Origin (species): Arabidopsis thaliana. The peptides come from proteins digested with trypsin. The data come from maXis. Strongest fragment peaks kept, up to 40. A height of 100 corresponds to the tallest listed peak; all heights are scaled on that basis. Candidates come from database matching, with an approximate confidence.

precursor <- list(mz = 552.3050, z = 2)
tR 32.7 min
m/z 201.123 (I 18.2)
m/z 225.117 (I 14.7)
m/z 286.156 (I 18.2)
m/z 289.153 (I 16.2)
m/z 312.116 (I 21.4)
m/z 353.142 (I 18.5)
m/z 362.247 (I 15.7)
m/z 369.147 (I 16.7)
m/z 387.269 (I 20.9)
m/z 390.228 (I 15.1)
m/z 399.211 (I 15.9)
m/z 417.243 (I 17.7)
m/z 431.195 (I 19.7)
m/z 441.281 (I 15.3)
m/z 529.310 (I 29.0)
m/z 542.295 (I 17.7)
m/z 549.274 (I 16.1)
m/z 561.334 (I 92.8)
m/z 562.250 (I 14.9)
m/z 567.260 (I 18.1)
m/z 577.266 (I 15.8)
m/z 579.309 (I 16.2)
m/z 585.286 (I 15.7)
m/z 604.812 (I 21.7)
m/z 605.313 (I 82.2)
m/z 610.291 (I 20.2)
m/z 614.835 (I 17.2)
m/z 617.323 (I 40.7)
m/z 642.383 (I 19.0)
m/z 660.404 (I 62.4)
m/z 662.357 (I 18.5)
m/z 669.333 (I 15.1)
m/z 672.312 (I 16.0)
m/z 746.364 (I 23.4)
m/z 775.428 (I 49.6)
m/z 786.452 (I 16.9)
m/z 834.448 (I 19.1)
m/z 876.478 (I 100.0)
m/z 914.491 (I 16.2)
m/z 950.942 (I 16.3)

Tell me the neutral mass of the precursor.
Neutral mass = 2 × (m/z − 1.00728) = 1102.595 Da.

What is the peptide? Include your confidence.
QVTDVSSLVR (very high)

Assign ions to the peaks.
387.269: y3, 561.334: y5, 642.383: y6-H2O, 660.404: y6, 775.428: y7, 876.478: y8

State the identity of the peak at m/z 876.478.
Identity of m/z 876.478: y8 - the last 8 residues (TDVSSLVR), charge 1+.

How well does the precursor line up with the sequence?
The m/z should be 552.3064 in theory, so the error is -2.5 ppm.

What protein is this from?
Kinesin-like protein KIN-5C (KIN5C, P82266), residues 848 to 857 (shared; other genes: 2).

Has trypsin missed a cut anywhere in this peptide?
No missed sites.